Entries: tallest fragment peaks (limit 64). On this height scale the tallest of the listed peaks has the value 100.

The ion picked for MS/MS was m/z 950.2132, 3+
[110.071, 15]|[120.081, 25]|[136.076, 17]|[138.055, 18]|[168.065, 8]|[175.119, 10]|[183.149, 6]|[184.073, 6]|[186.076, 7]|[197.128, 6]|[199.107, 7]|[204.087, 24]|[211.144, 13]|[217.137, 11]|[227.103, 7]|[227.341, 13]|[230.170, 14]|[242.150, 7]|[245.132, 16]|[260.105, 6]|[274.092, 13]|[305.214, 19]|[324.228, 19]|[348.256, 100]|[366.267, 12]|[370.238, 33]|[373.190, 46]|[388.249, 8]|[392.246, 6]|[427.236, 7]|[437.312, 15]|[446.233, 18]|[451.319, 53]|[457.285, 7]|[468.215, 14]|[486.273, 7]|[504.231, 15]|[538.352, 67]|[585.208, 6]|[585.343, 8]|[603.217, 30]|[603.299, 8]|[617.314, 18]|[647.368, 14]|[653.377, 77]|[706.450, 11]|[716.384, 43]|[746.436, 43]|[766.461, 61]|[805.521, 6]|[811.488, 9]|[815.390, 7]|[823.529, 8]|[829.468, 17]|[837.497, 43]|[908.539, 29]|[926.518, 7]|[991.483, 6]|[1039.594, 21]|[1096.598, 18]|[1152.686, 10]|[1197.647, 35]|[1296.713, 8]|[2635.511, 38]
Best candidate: MLQMLVLPLIISSLVTGMAALDSK(+304.21), probability 99%
Calculated mass: 2847.6212 Da
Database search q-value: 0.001
Protein match: Excitatory amino acid transporter 1 (Slc1a3, P24942)
Location: 91-114
Species: Rattus norvegicus
Order not fixed by the main ion series: M1-L2, I11-L14, G17-M18
Ions assigned: 183.149 (int(LP-CO)), 211.144 (int(LP)), 217.137 (a2), 242.150 (int(LQ)), 245.132 (b2), 260.105 (int(QM)), 305.214 (cleaved tag), 324.228 (int(LPL)), 373.190 (b3), 437.312 (int(LPLI)), 451.319 (y1), 457.285 (int(MLVL)), 486.273 (int(LQML)), 504.231 (b4), 538.352 (y2), 617.314 (b5), 653.377 (y3), 716.384 (b6), 766.461 (y4), 829.468 (b7), 837.497 (y5), 908.539 (y6), 926.518 (b8), 1039.594 (b9), 1096.598 (y8), 1152.686 (b10), 1197.647 (y9), 1296.713 (y10)

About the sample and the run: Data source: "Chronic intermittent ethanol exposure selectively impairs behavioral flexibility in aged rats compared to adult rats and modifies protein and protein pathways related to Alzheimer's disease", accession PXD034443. The sample derives from Rattus norvegicus. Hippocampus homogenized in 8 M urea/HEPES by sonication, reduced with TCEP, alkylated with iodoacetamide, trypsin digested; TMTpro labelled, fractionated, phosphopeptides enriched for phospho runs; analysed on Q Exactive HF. Experimental condition: material: hippocampus; time: young adult (8 weeks old at start); tmt mix: ethanol gavage and water gavage rats; fraction: 24. Enzyme: trypsin. Instrument = Q Exactive HF.